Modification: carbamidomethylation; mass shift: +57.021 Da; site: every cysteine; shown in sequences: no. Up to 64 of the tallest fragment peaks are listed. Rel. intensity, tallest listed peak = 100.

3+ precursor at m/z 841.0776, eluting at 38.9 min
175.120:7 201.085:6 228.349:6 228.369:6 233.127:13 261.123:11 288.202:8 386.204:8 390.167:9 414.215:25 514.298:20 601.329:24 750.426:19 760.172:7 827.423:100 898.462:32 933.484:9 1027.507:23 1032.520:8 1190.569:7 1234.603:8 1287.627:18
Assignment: SGQLKNFTGVDSPYEAPESPELR, probability 0.99
PTMs: none | Formula: C110H169N29O39 | Error: -0.9 ppm | Share of listed intensity explained: 88% | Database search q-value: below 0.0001 | Organism: Caulobacter vibrioides | Order not shown by the fragments: S1-L4, N6-G9, V10-S12, P17-E18, S19-E21
Peak annotations:
175.12,y1
288.20,y2
601.33,y5
827.42,y7
414.22,y7^2+
898.46,y8
1027.51,y9
1190.57,y10
1287.63,y11
386.20,b4
514.30,b5
933.48,b9
1234.60,b12
201.09,int. EA
233.13,int. PY-CO
261.12,int. PY
390.17,int. PYE

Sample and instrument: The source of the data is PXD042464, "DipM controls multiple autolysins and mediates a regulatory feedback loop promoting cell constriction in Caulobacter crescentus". The sample material stems from Caulobacter vibrioides. Recorded for this sample: strain: NA1000 derivative; material: cells; extract: anti-FLAG co-immunoprecipitation after formaldehyde crosslinking. The proteins had been digested by trypsin. How were the spectra acquired? On Q Exactive Plus, using HCD.